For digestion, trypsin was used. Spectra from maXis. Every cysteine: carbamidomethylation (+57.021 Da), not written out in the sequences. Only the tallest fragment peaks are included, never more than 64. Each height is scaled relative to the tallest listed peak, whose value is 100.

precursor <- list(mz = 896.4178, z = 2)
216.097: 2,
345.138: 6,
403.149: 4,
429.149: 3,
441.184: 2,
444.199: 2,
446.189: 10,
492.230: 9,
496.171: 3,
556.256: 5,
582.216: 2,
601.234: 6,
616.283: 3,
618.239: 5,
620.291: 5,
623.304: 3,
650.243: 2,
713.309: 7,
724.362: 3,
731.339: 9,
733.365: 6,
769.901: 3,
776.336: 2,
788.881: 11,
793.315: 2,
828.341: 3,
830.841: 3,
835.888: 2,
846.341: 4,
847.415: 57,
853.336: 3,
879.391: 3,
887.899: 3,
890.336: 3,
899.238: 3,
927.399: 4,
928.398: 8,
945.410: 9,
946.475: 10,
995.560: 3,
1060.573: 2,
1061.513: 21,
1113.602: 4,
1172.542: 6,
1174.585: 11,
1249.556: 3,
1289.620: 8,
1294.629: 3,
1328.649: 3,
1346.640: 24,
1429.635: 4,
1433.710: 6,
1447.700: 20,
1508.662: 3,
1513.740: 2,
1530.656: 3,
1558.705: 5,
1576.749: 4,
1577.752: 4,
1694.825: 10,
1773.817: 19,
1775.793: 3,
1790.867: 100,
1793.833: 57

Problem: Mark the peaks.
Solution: 216.097 b2, 345.138 b3, 403.149 internal ETGD, 446.189 b4, 492.230 y4, 618.239 b6, 620.291 y5, 713.309 b7-H2O, 724.362 y14^2+, 733.365 y6, 788.881 y15^2+, 828.341 b8-H2O, 846.341 b8, 847.415 y8, 887.899 parent-NH3^2+, 927.399 b9-H2O, 928.398 b9-NH3, 945.410 b9, 946.475 y9, 1061.513 y10, 1172.542 b12, 1174.585 y11, 1289.620 y12, 1328.649 y13-H2O, 1346.640 y13, 1429.635 b14, 1447.700 y14, 1558.705 y15-H2O, 1576.749 y15, 1577.752 y15 isotope

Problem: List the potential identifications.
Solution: SQETGDLDVGGLQETDK - 0.99